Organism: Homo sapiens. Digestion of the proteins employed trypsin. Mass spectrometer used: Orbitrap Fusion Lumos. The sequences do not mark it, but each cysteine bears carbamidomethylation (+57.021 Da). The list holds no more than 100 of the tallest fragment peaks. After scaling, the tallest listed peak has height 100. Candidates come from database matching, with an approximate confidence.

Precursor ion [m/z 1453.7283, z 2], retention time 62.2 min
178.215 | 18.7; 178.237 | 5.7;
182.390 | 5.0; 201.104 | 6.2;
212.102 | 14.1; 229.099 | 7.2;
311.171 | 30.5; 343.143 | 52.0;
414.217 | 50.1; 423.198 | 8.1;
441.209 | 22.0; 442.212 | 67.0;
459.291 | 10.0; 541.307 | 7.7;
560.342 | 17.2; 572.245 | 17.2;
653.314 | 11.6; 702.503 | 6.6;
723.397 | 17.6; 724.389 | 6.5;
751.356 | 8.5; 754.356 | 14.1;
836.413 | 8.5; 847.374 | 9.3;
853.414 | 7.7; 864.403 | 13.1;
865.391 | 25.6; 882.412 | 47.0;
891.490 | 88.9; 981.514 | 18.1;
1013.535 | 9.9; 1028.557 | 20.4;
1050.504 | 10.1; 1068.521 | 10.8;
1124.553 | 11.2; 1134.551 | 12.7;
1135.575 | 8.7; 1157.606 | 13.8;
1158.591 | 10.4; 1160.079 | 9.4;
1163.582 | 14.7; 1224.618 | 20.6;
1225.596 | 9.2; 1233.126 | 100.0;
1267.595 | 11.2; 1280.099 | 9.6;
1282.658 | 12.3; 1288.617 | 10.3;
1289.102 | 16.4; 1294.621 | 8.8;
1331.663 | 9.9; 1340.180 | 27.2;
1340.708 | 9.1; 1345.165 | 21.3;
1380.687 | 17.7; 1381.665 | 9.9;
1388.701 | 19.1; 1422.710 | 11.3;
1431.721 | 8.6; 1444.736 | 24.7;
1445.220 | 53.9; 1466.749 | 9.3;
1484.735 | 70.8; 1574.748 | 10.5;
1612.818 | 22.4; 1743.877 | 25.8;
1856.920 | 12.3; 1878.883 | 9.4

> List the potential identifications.
MPNVPNTQPAIMKPTEEHPAYTQIAK (99%)

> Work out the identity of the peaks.
y22²⁺ at 1233.126; y8 at 891.490; y13 at 1484.735; b4 at 442.212; prec-NH3²⁺ at 1445.220; b3 at 343.143; a4 at 414.217; b8 at 882.412; int(PNV) at 311.171; y15 at 1743.877; b8-NH3 at 865.391; prec-H2O²⁺ at 1444.736; y14 at 1612.818; int(PNTQ) at 441.209; b24²⁺ at 1345.165; y22-NH3²⁺ at 1224.618; y9 at 1028.557; b25²⁺ at 1380.687; y6 at 723.397; y5 at 560.342; b11 at 1163.582; int(PN) at 212.102; b7 at 754.356; y10 at 1157.606; b8-H2O at 864.403; y23²⁺ at 1282.658; b6 at 653.314; b13 at 1422.710; b23²⁺ at 1288.617; b10 at 1050.504; y4 at 459.291; b23-NH3²⁺ at 1280.099; b17 at 1878.883; y13-H2O at 1466.749; b12 at 1294.621; b2 at 229.099; a2 at 201.104

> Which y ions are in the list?
y4, y5, y6, y8, y9, y10, y13, y14, y15, y22 and y23.